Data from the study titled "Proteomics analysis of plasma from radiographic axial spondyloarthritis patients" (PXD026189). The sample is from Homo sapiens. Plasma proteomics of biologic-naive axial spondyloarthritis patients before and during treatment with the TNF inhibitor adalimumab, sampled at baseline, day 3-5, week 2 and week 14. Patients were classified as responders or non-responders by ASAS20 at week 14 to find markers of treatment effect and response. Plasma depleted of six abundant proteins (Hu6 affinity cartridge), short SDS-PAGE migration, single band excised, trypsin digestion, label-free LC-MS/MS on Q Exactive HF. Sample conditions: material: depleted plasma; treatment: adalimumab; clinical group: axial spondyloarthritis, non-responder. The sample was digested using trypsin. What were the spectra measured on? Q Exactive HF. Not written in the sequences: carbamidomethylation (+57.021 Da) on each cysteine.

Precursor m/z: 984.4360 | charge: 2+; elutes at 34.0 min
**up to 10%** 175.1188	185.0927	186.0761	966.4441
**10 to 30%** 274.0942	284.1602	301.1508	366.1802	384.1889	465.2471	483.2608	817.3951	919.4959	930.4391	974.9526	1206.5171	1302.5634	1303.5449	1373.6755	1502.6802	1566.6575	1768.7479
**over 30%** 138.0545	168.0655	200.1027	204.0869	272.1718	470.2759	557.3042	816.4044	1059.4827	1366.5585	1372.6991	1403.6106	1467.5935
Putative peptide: AQTTVTCM(+15.99)ENGW(+15.99)SPTPR
Probability correct: 0.75
Next best: something else - 0.25
Measured neutral mass: 1966.857 Da
Fragment matches: [(175.1188, "y1"), (185.0927, "int SP"), (200.1027, "b2"), (272.1718, "y2"), (301.1508, "b3"), (384.1889, "b4-H2O"), (470.2759, "y4"), (483.2608, "b5-H2O"), (557.3042, "y5"), (816.4044, "y7"), (930.4391, "y8"), (1059.4827, "y9"), (1206.5171, "y10"), (1366.5585, "y11"), (1467.5935, "y12"), (1566.6575, "y13"), (1768.7479, "y15")]